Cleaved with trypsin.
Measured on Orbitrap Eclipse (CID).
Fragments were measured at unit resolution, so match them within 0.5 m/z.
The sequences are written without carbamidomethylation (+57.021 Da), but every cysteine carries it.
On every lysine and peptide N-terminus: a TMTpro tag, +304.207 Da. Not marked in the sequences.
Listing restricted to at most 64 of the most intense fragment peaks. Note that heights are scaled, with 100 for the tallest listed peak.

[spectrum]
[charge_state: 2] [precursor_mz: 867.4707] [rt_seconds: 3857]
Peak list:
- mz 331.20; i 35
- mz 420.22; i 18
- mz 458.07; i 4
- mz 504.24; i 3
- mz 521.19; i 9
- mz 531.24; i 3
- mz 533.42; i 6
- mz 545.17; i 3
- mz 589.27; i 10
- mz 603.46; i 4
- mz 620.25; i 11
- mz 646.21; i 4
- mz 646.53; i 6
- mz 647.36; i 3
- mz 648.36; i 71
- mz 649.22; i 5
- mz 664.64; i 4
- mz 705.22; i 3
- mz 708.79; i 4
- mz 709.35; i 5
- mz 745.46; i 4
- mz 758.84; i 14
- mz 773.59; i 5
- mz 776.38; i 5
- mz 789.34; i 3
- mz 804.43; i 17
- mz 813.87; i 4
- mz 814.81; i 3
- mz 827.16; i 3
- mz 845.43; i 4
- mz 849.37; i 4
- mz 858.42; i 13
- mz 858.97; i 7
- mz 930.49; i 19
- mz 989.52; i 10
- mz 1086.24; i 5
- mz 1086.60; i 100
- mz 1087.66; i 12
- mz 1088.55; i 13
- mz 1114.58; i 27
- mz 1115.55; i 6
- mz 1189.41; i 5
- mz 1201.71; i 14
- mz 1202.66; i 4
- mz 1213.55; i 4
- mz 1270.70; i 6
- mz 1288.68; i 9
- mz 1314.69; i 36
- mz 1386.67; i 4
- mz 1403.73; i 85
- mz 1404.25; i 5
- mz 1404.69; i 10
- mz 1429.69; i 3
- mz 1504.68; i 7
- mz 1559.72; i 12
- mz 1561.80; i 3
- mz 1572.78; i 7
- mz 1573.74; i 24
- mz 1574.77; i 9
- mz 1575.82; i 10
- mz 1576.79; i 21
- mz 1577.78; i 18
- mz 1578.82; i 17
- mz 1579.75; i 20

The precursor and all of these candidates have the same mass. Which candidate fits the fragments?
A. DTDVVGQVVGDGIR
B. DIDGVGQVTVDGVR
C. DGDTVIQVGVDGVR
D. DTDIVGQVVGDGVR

Chosen: B (DIDGVGQVTVDGVR). Matched b and y ions per candidate: 5 for A, 19 for B, 9 for C and 8 for D.

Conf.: 0.99
Annotation: y3 = 331.20 | b1 = 420.22 | b2 = 533.42 | y5 = 545.17 | a3 = 620.25 | y6 = 646.53 | y6 M+1 = 647.36 | b3 = 648.36 | b3 M+1 = 649.22 | y7 = 745.46 | a5 = 776.38 | b5 = 804.43 | p-H2O^2+ = 858.42 | y9 = 930.49 | b7 = 989.52 | y11 = 1086.60 | y11 M+1 = 1087.66 | b8 = 1088.55 | y12 = 1201.71 | y12 M+1 = 1202.66 | b10-H2O = 1270.70 | b10 = 1288.68 | y13 = 1314.69 | b11-NH3 = 1386.67 | b11 = 1403.73 | b13 = 1559.72